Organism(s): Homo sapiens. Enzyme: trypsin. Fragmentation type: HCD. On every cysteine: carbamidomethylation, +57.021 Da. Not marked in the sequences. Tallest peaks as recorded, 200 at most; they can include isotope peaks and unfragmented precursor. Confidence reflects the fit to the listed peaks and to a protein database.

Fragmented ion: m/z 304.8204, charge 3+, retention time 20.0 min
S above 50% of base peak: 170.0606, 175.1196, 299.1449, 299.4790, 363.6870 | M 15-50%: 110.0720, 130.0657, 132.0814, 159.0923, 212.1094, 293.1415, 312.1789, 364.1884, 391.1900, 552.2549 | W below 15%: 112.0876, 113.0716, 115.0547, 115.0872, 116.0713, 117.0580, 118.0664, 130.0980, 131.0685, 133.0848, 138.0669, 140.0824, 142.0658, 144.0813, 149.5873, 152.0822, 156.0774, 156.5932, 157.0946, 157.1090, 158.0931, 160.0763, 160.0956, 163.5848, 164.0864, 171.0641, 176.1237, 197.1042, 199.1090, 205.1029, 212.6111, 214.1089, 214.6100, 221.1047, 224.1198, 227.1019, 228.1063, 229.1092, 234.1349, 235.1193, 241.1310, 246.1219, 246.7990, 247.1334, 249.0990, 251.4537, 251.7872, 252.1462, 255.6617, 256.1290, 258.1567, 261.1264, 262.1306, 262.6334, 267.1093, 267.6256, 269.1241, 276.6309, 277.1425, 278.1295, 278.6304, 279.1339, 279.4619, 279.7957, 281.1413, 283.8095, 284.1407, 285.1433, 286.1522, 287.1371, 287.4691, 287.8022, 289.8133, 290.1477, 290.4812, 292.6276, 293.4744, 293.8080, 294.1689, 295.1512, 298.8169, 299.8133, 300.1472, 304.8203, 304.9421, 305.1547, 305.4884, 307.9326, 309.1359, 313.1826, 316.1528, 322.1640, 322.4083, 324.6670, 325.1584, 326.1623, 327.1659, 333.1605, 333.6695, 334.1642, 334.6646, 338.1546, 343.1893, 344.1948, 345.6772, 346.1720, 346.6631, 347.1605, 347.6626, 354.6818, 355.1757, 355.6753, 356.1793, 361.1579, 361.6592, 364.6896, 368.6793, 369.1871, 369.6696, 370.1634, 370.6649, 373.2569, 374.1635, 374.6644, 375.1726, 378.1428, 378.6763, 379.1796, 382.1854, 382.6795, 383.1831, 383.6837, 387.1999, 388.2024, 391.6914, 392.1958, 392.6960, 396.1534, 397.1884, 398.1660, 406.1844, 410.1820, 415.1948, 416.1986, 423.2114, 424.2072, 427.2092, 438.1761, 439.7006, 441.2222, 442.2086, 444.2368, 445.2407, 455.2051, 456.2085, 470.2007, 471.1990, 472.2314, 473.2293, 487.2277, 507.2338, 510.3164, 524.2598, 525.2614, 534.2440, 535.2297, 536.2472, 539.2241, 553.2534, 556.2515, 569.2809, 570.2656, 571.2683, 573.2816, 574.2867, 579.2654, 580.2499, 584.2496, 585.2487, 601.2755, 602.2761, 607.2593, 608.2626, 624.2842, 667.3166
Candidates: {"WREEHR": 0.98}
Mods: none
Chemical formula: C39H57N15O11
Calculated mass: 911.4362 Da
Precursor mass error: +3.5 ppm
Intensity explained: 57%
Assignments: 110.0720 (H immonium); 112.0876 (R-17 immonium); 156.5932 (y2^2+); 157.0946 (y2^2+ 13C); 157.1090 (y1-18); 158.0931 (y1-17); 159.0923 (W immonium); 160.0956 (W immonium 13C); 163.5848 (b2-17^2+); 164.0864 (b2-17^2+ 13C); 175.1196 (y1); 176.1237 (y1 13C); 212.1094 (y3-18^2+); 212.6111 (y3-18^2+ 13C); 228.1063 (b3-17^2+); 249.0990 (EH-18 internal); 258.1567 (RE-28 internal); 267.1093 (EH internal); 276.6309 (y4-18^2+); 286.1522 (RE internal); 292.6276 (b4-17^2+); 294.1689 (y2-18); 295.1512 (y2-17); 298.8169 (prec-18^3+); 299.1449 (prec-17^3+); 299.4790 (prec-17^3+ 13C); 299.8133 (prec-17^3+ 13C2); 300.1472 (prec-17^3+ 13C3); 304.8203 (prec^3+); 305.1547 (prec^3+ 13C); 305.4884 (prec^3+ 13C2); 312.1789 (y2); 313.1826 (y2 13C); 326.1623 (b2-17); 327.1659 (b2-17 13C); 343.1893 (b2); 344.1948 (b2 13C); 354.6818 (y5-18^2+); 355.1757 (y5-17^2+); 355.6753 (y5-17^2+ 13C); 356.1793 (y5-17^2+ 13C2); 361.1579 (b5-17^2+); 361.6592 (b5-17^2+ 13C); 363.6870 (y5^2+); 364.1884 (y5^2+ 13C); 364.6896 (y5^2+ 13C2); 369.6696 (b5^2+); 378.1428 (EEH-18 internal); 396.1534 (EEH internal); 415.1948 (REE internal); 416.1986 (REE internal 13C); 423.2114 (y3-18); 441.2222 (y3); 444.2368 (a3); 445.2407 (a3 13C); 455.2051 (b3-17); 456.2085 (b3-17 13C); 472.2314 (b3); 552.2549 (y4-18); 553.2534 (y4-18 13C); 570.2656 (y4); 571.2683 (y4 13C); 573.2816 (a4); 574.2867 (a4 13C); 584.2496 (b4-17); 585.2487 (b4-17 13C); 601.2755 (b4); 602.2761 (b4 13C)